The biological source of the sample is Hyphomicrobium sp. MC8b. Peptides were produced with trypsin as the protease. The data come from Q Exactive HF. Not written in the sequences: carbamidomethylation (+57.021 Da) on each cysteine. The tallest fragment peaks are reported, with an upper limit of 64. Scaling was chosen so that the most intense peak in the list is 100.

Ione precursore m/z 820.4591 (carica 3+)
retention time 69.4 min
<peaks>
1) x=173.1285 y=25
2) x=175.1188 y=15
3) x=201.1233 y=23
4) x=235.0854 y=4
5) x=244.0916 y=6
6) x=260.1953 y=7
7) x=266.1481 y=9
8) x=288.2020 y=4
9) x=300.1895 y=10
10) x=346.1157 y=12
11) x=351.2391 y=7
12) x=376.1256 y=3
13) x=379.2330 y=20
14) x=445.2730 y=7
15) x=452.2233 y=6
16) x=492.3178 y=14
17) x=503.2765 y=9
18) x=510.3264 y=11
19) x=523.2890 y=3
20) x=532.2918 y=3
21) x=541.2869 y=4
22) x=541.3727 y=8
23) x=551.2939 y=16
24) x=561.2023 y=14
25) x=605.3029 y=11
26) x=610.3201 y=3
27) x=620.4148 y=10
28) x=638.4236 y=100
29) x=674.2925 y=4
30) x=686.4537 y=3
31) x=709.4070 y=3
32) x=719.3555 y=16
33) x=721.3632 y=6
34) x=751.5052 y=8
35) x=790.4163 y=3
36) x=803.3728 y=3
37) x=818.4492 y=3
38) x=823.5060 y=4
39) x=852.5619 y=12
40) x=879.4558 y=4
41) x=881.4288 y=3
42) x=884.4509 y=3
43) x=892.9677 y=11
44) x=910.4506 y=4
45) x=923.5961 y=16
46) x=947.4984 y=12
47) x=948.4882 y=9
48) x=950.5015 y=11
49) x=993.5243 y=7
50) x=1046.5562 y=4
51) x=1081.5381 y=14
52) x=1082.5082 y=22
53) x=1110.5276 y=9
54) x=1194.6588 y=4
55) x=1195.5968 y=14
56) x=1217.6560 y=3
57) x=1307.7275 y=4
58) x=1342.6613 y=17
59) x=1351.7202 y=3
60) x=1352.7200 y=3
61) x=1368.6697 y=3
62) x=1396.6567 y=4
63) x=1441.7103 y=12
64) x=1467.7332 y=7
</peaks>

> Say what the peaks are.
a2 at 173.1285, b2 at 201.1233, internal-GAD at 244.0916, y2 at 260.1953, internal-PPA at 266.1481, internal-IPPA at 379.2330, b4 at 452.2233, internal-PPAIL at 492.3178, b10²⁺ at 541.2869, y5 at 541.3727, b5 at 551.2939, y6 at 638.4236, b14²⁺ at 719.3555, y7 at 751.5052, b7-H2O at 790.4163, y8 at 852.5619, b8 at 879.4558, y9 at 923.5961, b9 at 950.5015, b10 at 1081.5381

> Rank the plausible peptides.
TVNHVKEAAMIGADVATIPPAILK
Confidence: 99%

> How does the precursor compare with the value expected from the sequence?
Error in ppm: -2.6 (calculated m/z 820.4612).

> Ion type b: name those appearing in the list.
b2, b4, b5, b8, b9, b10 and b14.

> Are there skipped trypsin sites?
No cut occurred after K6, so the count is 1.

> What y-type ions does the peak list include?
y2, y5, y6, y7, y8 and y9.